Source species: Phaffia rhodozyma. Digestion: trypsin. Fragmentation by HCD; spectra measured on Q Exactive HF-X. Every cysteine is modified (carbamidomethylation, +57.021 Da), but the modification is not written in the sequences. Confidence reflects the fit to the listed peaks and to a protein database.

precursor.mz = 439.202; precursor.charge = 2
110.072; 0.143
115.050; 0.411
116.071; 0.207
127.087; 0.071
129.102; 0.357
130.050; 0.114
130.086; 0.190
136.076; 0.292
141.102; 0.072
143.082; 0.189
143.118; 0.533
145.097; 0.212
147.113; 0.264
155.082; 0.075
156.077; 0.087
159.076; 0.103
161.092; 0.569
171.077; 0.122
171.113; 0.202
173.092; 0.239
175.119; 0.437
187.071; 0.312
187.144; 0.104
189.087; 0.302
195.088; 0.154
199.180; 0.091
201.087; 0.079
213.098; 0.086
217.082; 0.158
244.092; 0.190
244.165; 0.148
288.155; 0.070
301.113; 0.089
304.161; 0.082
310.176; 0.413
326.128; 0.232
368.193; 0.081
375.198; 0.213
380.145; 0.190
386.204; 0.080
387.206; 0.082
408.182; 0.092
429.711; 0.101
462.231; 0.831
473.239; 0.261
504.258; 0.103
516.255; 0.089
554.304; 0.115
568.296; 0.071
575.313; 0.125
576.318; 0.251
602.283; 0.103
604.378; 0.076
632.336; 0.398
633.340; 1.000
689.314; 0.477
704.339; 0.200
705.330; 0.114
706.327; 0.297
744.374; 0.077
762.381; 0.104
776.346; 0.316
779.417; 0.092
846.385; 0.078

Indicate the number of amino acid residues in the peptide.
Peptide length = 7 residues.

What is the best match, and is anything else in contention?
1) TSSEYYK (prob. 99%)

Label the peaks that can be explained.
161.09: a2 | 689.31: y5 | 310.18: y2 | 129.10: y1-H2O | 776.35: y6 | 189.09: b2 | 136.08: imm. Y | 147.11: y1 | 473.24: y3 | 130.09: y1-NH3 | 380.15: internal SEY | 171.08: b2-H2O | 602.28: y4
Likely also present: GGEGLSAER [z=2] - 115.05: b2 | 175.12: y1 | 244.09: b3 | 301.11: b4 | 304.16: y2 | 375.20: y3 | 462.23: y4 | 575.31: y5 | 632.34: y6